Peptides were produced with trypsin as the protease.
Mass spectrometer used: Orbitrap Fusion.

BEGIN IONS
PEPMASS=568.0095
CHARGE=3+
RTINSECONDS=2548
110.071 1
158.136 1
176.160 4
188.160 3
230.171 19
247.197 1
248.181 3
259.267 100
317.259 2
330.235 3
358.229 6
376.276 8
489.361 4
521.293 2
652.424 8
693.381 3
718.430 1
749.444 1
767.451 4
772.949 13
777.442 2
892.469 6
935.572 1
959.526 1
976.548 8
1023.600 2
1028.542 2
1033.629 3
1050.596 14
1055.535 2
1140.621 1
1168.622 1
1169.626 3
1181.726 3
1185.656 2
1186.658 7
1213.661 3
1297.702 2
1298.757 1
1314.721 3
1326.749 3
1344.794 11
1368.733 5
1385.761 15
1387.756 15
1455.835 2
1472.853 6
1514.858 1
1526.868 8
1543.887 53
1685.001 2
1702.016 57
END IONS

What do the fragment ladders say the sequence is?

Taking the precursor at m/z 568.0095 with its charge of 3+, we get a neutral mass of 1701.007 Da.

y series, read from the C-terminus, beginning at water plus a proton (19.018):
y1 376.276: +357.258 = K(+229.16)
y2 489.361: +113.085 = L/I
y3 652.424: +163.063 = Y
y4 767.451: +115.027 = D
y6 1181.726: +414.275 = a mass that would fit G + K(+229.16)
y7 1344.794: +163.068 = Y
What remains between the final y ion and the whole peptide (MH+)? 357.22 = Q with the terminal +229.16

b ladder (N-terminus first), start = proton (1.007):
b1 358.229: +357.222 = Q with the terminal +229.16
b2 521.293: +163.064 = Y
b4 935.572: +414.279 = a mass that would fit G + K(+229.16)
b5 1050.596: +115.024 = D
b6 1213.661: +163.065 = Y
b7 1326.749: +113.088 = L/I
Mass difference, last b ion to MH+ minus H2O: 357.25 = K(+229.16)

So far the sequence reads (+229.16)-QY[gap 414.279]DYLK(+229.16), with masses in place of the unread parts. Each L may be isoleucine.

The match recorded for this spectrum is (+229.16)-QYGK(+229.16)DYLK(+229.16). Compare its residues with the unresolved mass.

414.279 Da is GK(+229.16), whose residues add up to 414.279.
Peptide mass: 1701.007 Da (calculated).

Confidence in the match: 0.99
Annotated peaks:
230.171: tag ion
330.235: a(1)
358.229: b(1)
376.276: y(1)
489.361: y(2)
521.293: b(2)
652.424: y(3)
749.444: y(4)-18
767.451: y(4)
935.572: b(4)
1050.596: b(5)
1181.726: y(6)
1213.661: b(6)
1298.757: a(7)
1326.749: b(7)
1344.794: y(7)
1702.016: precursor